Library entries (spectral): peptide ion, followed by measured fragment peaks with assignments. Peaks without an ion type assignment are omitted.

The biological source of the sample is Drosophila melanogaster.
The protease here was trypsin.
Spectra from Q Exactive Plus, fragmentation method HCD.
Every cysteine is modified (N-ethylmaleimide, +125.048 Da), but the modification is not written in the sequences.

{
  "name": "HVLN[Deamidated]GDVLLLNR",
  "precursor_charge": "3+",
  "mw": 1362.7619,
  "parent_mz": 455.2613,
  "msms": [[110.072, 36, "immonium H"], [175.119, 34, "y1"], [199.181, 31, "internal-LL-CO"], [209.140, 14, "a2"], [227.175, 15, "internal-LL"], [237.135, 29, "b2"], [272.135, 12, "y2-NH3"], [289.162, 22, "y2"], [402.246, 91, "y3"], [515.330, 100, "y4"], [628.414, 40, "y5"], [637.294, 75, "b6"], [708.368, 12, "a7"], [736.363, 58, "b7"], [849.446, 20, "b8"]]
}
P(correct): 0.95

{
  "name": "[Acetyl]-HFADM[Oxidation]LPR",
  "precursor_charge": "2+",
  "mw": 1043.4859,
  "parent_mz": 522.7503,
  "msms": [[86.097, 100, "immonium L/I"], [110.072, 34, "immonium H"], [112.087, 5, "immonium R-NH3"], [120.081, 21, "immonium F"], [152.082, 48, "a1"], [175.119, 10, "y1"], [180.077, 13, "b1"], [255.145, 5, "y2-NH3"], [299.151, 11, "a2"], [309.135, 18, "b2-H2O"], [327.146, 17, "b2"], [468.294, 8, "y4-CH4SO"], [490.751, 30, "p-CH4SO(2+)"], [513.211, 5, "b4"], [513.745, 38, "p-H2O(2+)"], [532.293, 8, "y4"], [654.357, 28, "y6-CH4SO"], [718.355, 31, "y6"], [801.424, 16, "y7-CH4SO"], [865.423, 19, "y7"]]
}
P(correct): 0.85